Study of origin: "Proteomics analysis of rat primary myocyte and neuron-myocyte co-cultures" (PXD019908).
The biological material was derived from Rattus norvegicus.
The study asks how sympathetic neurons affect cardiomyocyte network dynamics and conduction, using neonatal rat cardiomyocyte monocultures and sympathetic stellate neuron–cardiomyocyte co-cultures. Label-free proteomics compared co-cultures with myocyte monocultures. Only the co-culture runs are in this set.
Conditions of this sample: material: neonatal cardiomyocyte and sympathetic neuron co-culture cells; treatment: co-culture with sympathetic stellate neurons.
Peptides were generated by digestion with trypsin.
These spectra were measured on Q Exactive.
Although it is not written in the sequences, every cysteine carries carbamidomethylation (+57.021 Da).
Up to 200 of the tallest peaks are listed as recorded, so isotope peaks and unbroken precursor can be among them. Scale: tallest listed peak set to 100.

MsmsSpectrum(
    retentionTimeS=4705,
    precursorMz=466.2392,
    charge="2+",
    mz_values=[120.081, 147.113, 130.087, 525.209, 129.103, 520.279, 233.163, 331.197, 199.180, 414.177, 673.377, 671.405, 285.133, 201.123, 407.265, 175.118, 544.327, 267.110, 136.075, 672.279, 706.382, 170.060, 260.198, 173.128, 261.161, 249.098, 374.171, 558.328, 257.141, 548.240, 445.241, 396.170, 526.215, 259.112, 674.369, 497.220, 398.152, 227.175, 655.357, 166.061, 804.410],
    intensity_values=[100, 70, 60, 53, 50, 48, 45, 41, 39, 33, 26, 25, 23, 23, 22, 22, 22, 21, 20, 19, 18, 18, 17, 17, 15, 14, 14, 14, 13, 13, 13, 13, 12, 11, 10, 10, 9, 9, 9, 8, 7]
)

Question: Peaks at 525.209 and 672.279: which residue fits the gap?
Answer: Gap 147.070: phenylalanine (F), residue mass 147.068.

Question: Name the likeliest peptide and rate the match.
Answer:
#1 [Formyl]-VMEHFIK (high)

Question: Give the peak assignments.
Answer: 120.08 [imm F], 147.11 [y1], 130.09 [y1-NH3], 525.21 [b4], 129.10 [y1-H2O], 233.16 [internal FI-CO], 414.18 [internal EHF], 673.38 [y5], 285.13 [internal HF], 407.27 [y3], 544.33 [y4], 267.11 [internal EH], 672.28 [b5], 260.20 [y2], 261.16 [internal FI], 249.10 [internal EH-H2O], 257.14 [internal HF-CO], 396.17 [internal EHF-H2O], 526.22 [b4 M+1], 259.11 [b2], 497.22 [a4], 398.15 [internal MEH], 655.36 [y5-H2O], 804.41 [y6]

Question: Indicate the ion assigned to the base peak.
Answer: m/z 120.081 corresponds to imm F, i.e. the immonium ion of phenylalanine.

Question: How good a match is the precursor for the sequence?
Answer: We calculate m/z 466.2389, so the error is +0.6 ppm.

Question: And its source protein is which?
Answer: Endoplasmic reticulum chaperone BiP (Hspa5, P06761), residues 262 to 268.

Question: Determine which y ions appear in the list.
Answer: y1, y2, y3, y4, y5 and y6.